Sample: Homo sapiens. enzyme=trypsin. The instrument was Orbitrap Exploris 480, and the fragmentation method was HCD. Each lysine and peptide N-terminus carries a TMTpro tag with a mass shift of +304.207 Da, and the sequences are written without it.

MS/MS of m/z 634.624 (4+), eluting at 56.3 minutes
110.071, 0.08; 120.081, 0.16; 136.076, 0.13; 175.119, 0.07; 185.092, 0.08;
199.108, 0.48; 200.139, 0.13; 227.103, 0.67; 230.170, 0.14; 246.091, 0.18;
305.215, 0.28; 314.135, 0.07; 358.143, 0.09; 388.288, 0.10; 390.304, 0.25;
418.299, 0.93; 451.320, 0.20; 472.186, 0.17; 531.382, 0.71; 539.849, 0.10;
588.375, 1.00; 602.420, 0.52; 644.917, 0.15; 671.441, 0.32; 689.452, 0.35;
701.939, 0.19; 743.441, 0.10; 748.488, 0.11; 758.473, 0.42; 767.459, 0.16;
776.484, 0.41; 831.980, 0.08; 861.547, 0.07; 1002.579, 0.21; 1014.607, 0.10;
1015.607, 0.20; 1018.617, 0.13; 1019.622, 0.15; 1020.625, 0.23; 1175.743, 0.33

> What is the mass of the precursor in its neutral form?
2534.467 Da = 4 × (m/z − 1.00728).

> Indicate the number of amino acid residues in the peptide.
18 residues in total.

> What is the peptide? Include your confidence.
1) IIASSPEMNLPTVSALRK, secure, 99%

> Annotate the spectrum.
451.320  y1
539.849  y7^2
1175.743  y8
588.375  y8^2
644.917  y9^2
701.939  y10^2
767.459  y11^2
831.980  y12^2
418.299  b1
531.382  b2
602.420  b3
689.452  b4
776.484  b5
1002.579  b7
861.547  y5-17
671.441  b4-18
758.473  b5-18
390.304  a1
748.488  a5
185.092  internal SP
199.108  internal PT
227.103  internal PE
246.091  internal MN
314.135  internal SPE
358.143  internal PEM
472.186  internal PEMN
305.215  whole tag

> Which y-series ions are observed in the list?
y1, y7, y8, y9, y10, y11 and y12.

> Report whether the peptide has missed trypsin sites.
Uncut after R17; total 1.

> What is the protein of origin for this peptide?
Pyrroline-5-carboxylate reductase 2 (PYCR2, Q96C36), residues 30 to 47.